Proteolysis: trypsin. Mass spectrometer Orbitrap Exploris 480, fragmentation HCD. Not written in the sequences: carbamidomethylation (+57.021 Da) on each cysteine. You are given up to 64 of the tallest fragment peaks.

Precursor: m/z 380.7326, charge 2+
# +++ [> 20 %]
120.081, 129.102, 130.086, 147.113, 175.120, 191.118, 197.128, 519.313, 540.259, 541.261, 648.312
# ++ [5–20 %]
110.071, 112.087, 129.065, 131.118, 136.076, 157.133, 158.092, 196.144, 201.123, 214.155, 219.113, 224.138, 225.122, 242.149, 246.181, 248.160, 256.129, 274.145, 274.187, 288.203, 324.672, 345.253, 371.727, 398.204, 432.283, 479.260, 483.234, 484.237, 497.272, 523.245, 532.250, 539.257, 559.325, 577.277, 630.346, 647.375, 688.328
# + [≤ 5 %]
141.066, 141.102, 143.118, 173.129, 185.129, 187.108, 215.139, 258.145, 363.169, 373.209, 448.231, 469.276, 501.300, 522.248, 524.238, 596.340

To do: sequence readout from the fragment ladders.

For precursor m/z 380.7326 and charge 2+: neutral mass 759.451 Da.

Beginning at water plus a proton (19.018), read the y ions from the C-terminus:
y1 147.113: +128.095 = K
y2 246.181: +99.068 = V
y3 345.253: +99.072 = V
y4 432.283: +87.030 = S
y5 519.313: +87.030 = S
From the final y ion to the full peptide (MH+): 241.14 = a gap that may be L/I + Q (this step gives no order)

Result: <241.14>SSVVK, incomplete where a mass is shown.

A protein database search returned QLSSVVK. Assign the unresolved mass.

241.14: QL, 241.143 by calculation
Total: 759.449 Da calculated, 759.451 Da from the precursor.

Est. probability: 0.99
Matched peaks: 147.113: y1+ | 246.181: y2+ | 345.253: y3+ | 432.283: y4+ | 519.313: y5+ | 242.149: b2+ | 129.102: y1-H2O+ | 130.086: y1-NH3+ | 501.300: y5-H2O+ | 224.138: b2-H2O+ | 225.122: b2-NH3+ | 398.204: b4-H2O+ | 497.272: b5-H2O+ | 596.340: b6-H2O+ | 214.155: a2+ | 371.727: precursor-H2O++ | 373.209: internal SSVV